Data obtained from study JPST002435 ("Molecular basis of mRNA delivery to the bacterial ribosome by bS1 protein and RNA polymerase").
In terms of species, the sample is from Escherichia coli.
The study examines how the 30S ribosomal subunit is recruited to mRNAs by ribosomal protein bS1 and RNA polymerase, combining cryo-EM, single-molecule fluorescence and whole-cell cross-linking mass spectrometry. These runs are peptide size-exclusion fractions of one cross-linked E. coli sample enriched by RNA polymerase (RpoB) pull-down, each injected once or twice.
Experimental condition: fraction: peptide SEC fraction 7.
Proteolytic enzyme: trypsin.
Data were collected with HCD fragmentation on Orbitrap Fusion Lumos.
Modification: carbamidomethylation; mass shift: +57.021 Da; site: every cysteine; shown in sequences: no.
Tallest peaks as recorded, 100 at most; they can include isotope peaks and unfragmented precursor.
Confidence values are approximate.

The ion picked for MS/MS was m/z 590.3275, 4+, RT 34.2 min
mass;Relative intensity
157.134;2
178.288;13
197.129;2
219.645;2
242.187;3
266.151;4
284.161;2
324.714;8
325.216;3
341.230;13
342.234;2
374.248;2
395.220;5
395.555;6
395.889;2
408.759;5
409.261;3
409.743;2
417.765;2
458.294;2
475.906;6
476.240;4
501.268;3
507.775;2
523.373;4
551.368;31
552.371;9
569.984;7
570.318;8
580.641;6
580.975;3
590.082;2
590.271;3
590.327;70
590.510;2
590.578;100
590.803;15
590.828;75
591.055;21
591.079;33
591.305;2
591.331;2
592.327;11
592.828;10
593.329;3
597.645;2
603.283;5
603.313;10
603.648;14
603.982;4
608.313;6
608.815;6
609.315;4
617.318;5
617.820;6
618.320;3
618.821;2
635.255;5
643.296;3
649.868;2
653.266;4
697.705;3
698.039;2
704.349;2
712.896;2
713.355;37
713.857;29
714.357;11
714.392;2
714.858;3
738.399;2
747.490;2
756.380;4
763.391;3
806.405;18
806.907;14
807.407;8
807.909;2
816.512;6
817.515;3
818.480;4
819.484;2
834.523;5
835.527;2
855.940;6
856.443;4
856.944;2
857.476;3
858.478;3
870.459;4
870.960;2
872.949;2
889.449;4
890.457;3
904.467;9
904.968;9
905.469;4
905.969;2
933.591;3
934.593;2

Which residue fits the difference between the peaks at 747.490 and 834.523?
With a residue mass of 87.032, serine (S) matches the gap of 87.033.

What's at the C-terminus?
That is lysine (K).

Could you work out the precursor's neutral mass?
The m/z less the proton mass (1.00728), all multiplied by 4, is 2357.281 Da.

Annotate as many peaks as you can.
501.268 y(5), 713.355 y(13)^2+, 475.906 y(13)^3+, 806.405 y(15)^2+, 855.940 y(16)^2+, 904.467 y(17)^2+, 603.313 y(17)^3+, 341.230 b(3), 219.645 b(4)^2+, 551.368 b(5), 324.714 b(6)^2+, 747.490 b(7), 374.248 b(7)^2+, 834.523 b(8), 417.765 b(8)^2+, 933.591 b(9), 704.349 y(13)-18^2+, 816.512 b(8)-18, 408.759 b(8)-18^2+, 458.294 b(9)-18^2+, 523.373 a(5), 590.327 parent^4+, 197.129 internal PV, 266.151 internal PVS-18, 284.161 internal PVS, 325.216 b(6)^2+ 13C, 342.234 b(3) 13C, 409.261 b(8)-18^2+ 13C, 476.240 y(13)^3+ 13C, 552.371 b(5) 13C, 590.578 parent^4+ 13C, 590.828 parent^4+ 13C2, 591.079 parent^4+ 13C3, 603.648 y(17)^3+ 13C, 603.982 y(17)^3+ 13C2, 713.857 y(13)^2+ 13C, 714.357 y(13)^2+ 13C2, 714.858 y(13)^2+ 13C3, 806.907 y(15)^2+ 13C, 807.407 y(15)^2+ 13C2, 807.909 y(15)^2+ 13C3, 817.515 b(8)-18 13C, 835.527 b(8) 13C, 856.443 y(16)^2+ 13C, 856.944 y(16)^2+ 13C2, 904.968 y(17)^2+ 13C, 905.469 y(17)^2+ 13C2, 905.969 y(17)^2+ 13C3, 934.593 b(9) 13C

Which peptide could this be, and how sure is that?
RALPLPVSVPSHCALMKPAADK
Certainty: 0.99

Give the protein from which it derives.
Malonyl CoA-acyl carrier protein transacylase (fabD, Q8X8I7), residues 190 to 211.

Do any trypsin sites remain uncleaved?
n = 1; after R1.